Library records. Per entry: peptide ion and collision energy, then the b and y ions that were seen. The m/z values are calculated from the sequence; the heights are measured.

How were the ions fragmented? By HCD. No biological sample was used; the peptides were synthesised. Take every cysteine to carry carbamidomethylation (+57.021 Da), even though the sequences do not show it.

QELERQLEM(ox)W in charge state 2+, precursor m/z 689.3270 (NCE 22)
205.097 ... 41 = y1 / 258.108 ... 30 = b2 / 352.133 ... 96 = y2 / 371.193 ... 7 = b3 / 481.175 ... 35 = y3 / 500.235 ... 8 = b4 / 513.764 ... 11 = b8²⁺ / 560.776 ... 5 = y8²⁺ / 587.282 ... 100 = b9²⁺ / 594.259 ... 10 = y4
656.336 ... 9 = b5 / 722.318 ... 6 = y5 / 784.395 ... 11 = b6 / 878.419 ... 19 = y6 / 897.479 ... 38 = b7 / 1007.461 ... 27 = y7 / 1026.521 ... 76 = b8 / 1120.546 ... 44 = y8 / 1173.557 ... 20 = b9

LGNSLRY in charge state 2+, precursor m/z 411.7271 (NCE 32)
171.113 ... 8 = b2 / 182.081 ... 12 = y1 / 338.182 ... 4 = y2 / 451.266 ... 5 = y3 / 538.298 ... 13 = y4 / 652.341 ... 27 = y5 / 709.363 ... 100 = y6

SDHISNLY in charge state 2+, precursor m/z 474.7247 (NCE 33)
182.081 ... 100 = y1 / 295.165 ... 8 = y2 / 327.646 ... 5 = b6²⁺ / 340.125 ... 11 = b3 / 453.209 ... 17 = b4 / 540.241 ... 16 = b5 / 654.284 ... 83 = b6 / 767.368 ... 27 = b7

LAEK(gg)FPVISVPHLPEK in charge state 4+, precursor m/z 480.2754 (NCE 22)
147.113 ... 2 = y1 / 185.128 ... 17 = b2 / 187.108 ... 1 = y3²⁺ / 278.658 ... 1 = b4²⁺ / 314.171 ... 3 = b3 / 340.534 ... 3 = y9³⁺ / 352.192 ... 18 = b5²⁺ / 360.706 ... 13 = y6²⁺ / 373.208 ... 9 = y3 / 400.719 ... 14 = b6²⁺
405.908 ... 100 = y11³⁺ / 410.240 ... 6 = y7²⁺ / 450.253 ... 10 = b7²⁺ / 453.756 ... 15 = y8²⁺ / 454.931 ... 3 = y12³⁺ / 486.292 ... 4 = y4 / 506.795 ... 2 = b8²⁺ / 510.298 ... 73 = y9²⁺ / 535.643 ... 4 = y13³⁺ / 556.309 ... 6 = b4
559.832 ... 20 = y10²⁺ / 578.658 ... 11 = y14³⁺ / 602.337 ... 16 = y15³⁺ / 608.358 ... 80 = y11²⁺ / 623.351 ... 1 = y5 / 681.893 ... 4 = y12²⁺ / 703.377 ... 45 = b5 / 720.404 ... 38 = y6 / 800.430 ... 2 = b6 / 819.472 ... 3 = y7
899.499 ... 6 = b7 / 906.504 ... 13 = y8 / 1019.588 ... 8 = y9 / 1118.657 ... 1 = y10

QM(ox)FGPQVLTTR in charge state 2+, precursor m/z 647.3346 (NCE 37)
175.119 ... 29 = y1 / 276.101 ... 21 = b2 / 276.167 ... 16 = y2 / 377.214 ... 38 = y3 / 407.743 ... 19 = y7²⁺ / 423.170 ... 2 = b3 / 436.253 ... 1 = y8²⁺ / 490.298 ... 60 = y4 / 577.244 ... 4 = b5 / 589.367 ... 51 = y5
717.425 ... 20 = y6 / 814.478 ... 88 = y7 / 871.500 ... 89 = y8 / 1018.568 ... 100 = y9

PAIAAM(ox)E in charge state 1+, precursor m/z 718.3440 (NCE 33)
169.097 ... 56 = b2 / 282.181 ... 81 = b3 / 295.096 ... 55 = y2 / 353.218 ... 100 = b4 / 366.133 ... 42 = y3 / 424.255 ... 96 = b5 / 437.170 ... 50 = y4 / 550.254 ... 30 = y5 / 571.291 ... 41 = b6 / 621.291 ... 6 = y6

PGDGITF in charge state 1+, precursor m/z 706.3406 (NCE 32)
155.081 ... 5 = b2 / 166.086 ... 4 = y1 / 267.134 ... 15 = y2 / 270.108 ... 38 = b3 / 327.130 ... 100 = b4 / 440.214 ... 39 = b5 / 541.262 ... 13 = b6